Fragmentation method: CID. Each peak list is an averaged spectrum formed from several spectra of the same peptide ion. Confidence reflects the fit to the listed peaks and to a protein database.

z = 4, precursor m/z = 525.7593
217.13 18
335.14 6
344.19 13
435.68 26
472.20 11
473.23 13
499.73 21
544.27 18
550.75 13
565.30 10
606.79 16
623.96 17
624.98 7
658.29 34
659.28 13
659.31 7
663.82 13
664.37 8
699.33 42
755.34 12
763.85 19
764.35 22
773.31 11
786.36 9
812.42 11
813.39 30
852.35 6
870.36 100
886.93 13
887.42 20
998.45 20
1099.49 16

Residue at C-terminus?
Arginine (R).

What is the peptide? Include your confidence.
VMPFVEANITKPDWHC[+57.0215]R
Assignment confidence: 99%
Other possibilities: n/a

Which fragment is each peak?
335.14 y2; 344.19 internal PFV; 435.68 y6^2+; 472.20 y3; 473.23 internal PFVE; 499.73 y7^2+; 544.27 internal PFVEA; 606.79 y9^2+; 623.96 y15^3+; 658.29 y4; 663.82 y10^2+; 699.33 y11^2+; 755.34 y12-NH3^2+; 763.85 y12^2+; 764.35 y12^2+ M+1; 773.31 y5; 813.39 y13^2+; 852.35 y6-H2O; 870.36 y6; 886.93 y14^2+; 887.42 y14^2+ M+1; 998.45 y7; 1099.49 y8

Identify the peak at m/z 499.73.
That's y7^2+ at m/z 499.73, in other words the last 7 residues (KPDWHCR), charge 2+.

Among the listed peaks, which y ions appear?
y2, y3, y4, y5, y6, y7, y8, y9, y10, y11, y12, y13, y14 and y15.